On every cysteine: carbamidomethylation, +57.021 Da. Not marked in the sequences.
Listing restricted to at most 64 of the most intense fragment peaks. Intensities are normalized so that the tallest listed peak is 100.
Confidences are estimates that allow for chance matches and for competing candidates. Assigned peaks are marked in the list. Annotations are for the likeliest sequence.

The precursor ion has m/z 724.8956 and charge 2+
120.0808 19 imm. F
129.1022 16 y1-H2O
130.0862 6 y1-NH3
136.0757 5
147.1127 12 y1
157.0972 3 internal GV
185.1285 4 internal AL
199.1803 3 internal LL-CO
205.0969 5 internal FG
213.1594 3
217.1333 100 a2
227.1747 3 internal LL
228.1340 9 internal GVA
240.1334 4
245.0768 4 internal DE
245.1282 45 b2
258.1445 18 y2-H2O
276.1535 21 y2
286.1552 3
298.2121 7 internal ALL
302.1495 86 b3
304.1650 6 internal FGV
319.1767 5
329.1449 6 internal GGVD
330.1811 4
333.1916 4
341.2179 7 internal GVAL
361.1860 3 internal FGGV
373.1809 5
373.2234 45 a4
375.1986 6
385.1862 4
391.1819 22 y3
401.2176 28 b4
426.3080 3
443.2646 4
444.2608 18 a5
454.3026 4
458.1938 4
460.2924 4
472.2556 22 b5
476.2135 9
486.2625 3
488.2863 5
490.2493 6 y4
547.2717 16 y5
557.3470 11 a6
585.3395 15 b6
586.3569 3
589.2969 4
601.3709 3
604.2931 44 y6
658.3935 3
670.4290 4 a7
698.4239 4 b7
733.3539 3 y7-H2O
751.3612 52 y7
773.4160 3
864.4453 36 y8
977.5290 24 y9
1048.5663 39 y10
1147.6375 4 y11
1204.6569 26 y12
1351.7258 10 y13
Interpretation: PFGVALLFGGVDEK 0.90
Mods: none; Formula: C69H105N15O19; Monoisotopic mass: 1447.7711 Da; Precursor mass error: +3.8 ppm; Explained intensity: 89%; Bonds covered: 13 of 13; Precursor neutral mass: 1447.777 Da; Stretches of unproven order: none

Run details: Source organism: Homo sapiens. Experimental condition: strain: VCaP; material: prostate cancer cell line. The proteins were cleaved with trypsin. The mass spectrometer used was Q Exactive Plus, with HCD as the fragmentation method.